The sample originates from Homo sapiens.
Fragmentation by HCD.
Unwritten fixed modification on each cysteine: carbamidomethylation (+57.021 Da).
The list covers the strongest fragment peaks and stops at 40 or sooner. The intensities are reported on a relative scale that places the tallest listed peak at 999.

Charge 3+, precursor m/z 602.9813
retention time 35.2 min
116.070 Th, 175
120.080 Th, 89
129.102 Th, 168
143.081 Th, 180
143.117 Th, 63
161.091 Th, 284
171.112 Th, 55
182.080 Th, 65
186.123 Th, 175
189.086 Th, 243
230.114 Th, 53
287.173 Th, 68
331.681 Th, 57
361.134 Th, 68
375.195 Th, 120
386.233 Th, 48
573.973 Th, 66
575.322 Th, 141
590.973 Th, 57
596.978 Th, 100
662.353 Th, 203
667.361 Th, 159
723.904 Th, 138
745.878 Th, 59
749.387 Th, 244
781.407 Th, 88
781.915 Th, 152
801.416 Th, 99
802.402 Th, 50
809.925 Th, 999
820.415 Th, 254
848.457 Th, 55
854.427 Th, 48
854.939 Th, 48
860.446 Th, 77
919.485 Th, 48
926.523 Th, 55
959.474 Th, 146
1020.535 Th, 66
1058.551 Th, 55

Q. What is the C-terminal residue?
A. Lysine (K)

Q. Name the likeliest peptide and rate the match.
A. STGDLLRSEVSSGSARGK
Probability: 99%

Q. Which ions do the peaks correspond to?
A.
* 129.102 = y1-H2O
* 161.091 = a2
* 186.123 = y2-H2O
* 189.086 = b2
* 331.681 = y7²⁺
* 361.134 = b4
* 375.195 = y8²⁺
* 575.322 = y6
* 596.978 = p-H2O³⁺
* 662.353 = y7
* 667.361 = y13²⁺
* 723.904 = y14²⁺
* 749.387 = y8
* 781.407 = y15²⁺
* 781.915 = y15²⁺+i
* 801.416 = y16-NH3²⁺
* 802.402 = b16²⁺
* 809.925 = y16²⁺
* 848.457 = y9
* 860.446 = y17²⁺
* 959.474 = b9
* 1058.551 = b10

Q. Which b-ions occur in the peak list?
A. b2, b4, b9, b10 and b16.

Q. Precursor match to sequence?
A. Error in ppm: -0.6 (calculated m/z 602.9817).

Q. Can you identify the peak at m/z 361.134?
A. Peak at m/z 361.134, assigned b4: the first 4 residues (STGD), charge 1+.